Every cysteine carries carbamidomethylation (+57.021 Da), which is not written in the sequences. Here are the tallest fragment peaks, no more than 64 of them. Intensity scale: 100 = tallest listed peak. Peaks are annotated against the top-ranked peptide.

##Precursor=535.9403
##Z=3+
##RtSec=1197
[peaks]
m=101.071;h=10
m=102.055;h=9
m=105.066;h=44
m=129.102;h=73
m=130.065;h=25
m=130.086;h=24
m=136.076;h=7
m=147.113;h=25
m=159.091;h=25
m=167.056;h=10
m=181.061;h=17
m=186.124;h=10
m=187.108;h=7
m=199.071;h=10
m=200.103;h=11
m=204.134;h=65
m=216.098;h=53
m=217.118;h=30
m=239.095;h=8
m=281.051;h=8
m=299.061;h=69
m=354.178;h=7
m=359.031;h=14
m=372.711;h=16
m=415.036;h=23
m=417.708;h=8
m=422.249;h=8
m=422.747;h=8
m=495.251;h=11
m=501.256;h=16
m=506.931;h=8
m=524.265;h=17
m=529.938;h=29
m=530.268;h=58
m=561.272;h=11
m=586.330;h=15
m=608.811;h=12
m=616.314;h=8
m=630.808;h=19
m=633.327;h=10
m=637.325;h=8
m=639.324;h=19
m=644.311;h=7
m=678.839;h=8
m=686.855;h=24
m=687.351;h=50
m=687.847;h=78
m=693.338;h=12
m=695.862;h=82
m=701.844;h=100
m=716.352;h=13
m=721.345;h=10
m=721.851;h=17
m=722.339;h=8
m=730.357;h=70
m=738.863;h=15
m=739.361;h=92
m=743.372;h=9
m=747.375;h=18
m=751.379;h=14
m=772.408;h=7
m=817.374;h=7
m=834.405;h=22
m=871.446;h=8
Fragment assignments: [(147.11, "y1+"), (204.13, "y2+"), (633.33, "y6+"), (747.38, "y7+"), (834.41, "y8+"), (417.71, "y8++"), (561.27, "y10++"), (639.32, "y11++"), (695.86, "y12++"), (506.93, "y13+++"), (216.10, "b2+"), (586.33, "b5+"), (772.41, "b6+"), (608.81, "b10++"), (637.33, "b11++"), (701.84, "b12++"), (730.36, "b13++"), (129.10, "y1-H2O+"), (130.09, "y1-NH3+"), (186.12, "y2-H2O+"), (187.11, "y2-NH3+"), (817.37, "y8-NH3+"), (630.81, "y11-NH3++"), (686.86, "y12-H2O++"), (687.35, "y12-NH3++"), (751.38, "y13-NH3++"), (199.07, "b2-NH3+"), (693.34, "b12-NH3++"), (721.35, "b13-H2O++"), (529.94, "precursor-H2O+++"), (530.27, "precursor-NH3+++"), (101.07, "Q immonium"), (102.06, "E immonium"), (159.09, "W immonium"), (687.85, "y12-NH3++ 13C"), (721.85, "b13-H2O++ 13C")]
Peptide matches:
  SQIRTWSNSRGEGK	99%
Modifications: none; Precursor mass error: -1.8 ppm; Intensity explained: 66%; Backbone bonds with an ion: 12 of 13; Species: Homo sapiens; Neutral mass: 1604.799 Da; Stretches of unproven order: S9-R10

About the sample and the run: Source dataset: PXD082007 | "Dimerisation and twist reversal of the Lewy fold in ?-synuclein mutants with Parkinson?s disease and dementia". Sample from Homo sapiens. Sample conditions: material: brain; extract: sarkosyl-insoluble fraction; method: label-free LC-MS/MS, Q Exactive Plus. Proteins were subjected to digestion with trypsin. Acquired with HCD fragmentation.